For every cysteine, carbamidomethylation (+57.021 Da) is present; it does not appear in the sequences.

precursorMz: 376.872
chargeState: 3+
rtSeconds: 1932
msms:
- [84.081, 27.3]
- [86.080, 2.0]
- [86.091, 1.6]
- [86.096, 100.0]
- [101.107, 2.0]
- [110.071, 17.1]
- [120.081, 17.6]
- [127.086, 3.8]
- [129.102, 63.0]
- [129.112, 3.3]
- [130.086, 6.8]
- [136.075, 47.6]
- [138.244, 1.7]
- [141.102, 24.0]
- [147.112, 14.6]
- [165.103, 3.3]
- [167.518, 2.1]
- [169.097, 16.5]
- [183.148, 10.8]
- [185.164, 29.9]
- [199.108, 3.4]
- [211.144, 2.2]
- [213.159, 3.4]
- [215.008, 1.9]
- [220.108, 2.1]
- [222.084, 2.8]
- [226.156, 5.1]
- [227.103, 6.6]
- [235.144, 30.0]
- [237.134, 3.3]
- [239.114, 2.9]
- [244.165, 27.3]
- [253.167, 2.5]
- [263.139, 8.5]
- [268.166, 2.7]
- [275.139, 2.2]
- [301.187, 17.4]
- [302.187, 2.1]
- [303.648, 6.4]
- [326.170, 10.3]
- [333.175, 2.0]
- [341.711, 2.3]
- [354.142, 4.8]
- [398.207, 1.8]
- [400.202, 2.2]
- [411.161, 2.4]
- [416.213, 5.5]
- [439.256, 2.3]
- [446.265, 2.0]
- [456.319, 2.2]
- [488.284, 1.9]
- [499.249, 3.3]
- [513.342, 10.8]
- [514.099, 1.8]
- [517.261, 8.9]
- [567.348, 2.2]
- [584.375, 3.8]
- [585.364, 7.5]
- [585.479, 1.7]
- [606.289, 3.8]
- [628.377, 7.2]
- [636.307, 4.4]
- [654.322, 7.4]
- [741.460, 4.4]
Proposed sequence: LVYVHTN(+0.98)GPK
Certainty: 99%
Alternatives: none in contention
PTMs: deamidation on N7; Monoisotopic mass: 1127.5975 Da; Explained intensity: 70%; Source protein: ATP-dependent RNA helicase DHX30 (DHX30, Q7L2E3); Residues: 74-83
Annotated peaks: 84.08 Imm-K-NH3, 86.10 Imm-L/I, 101.11 Imm-K, 110.07 Imm-H, 129.10 y1-H2O, 130.09 y1-NH3, 136.08 Imm-Y, 147.11 y1, 185.16 a2, 213.16 b2, 226.16 y2-H2O, 235.14 VY-CO internal, 237.13 VH internal, 239.11 HT internal, 244.17 y2, 263.14 VY internal, 301.19 y3, 354.14 HTN(+0.98) internal, 411.16 HTN(+0.98)G internal, 416.21 y4, 499.25 y5-H2O, 517.26 y5, 636.31 y6-H2O, 654.32 y6

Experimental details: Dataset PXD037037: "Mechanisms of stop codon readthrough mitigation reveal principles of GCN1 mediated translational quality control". Species listed for the study: Caenorhabditis elegans and Homo sapiens. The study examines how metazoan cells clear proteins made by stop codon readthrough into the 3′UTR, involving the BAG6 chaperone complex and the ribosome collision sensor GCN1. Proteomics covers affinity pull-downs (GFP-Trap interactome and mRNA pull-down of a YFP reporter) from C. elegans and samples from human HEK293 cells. Digestion enzyme: trypsin. Note that the data were acquired on Q Exactive HF with HCD fragmentation.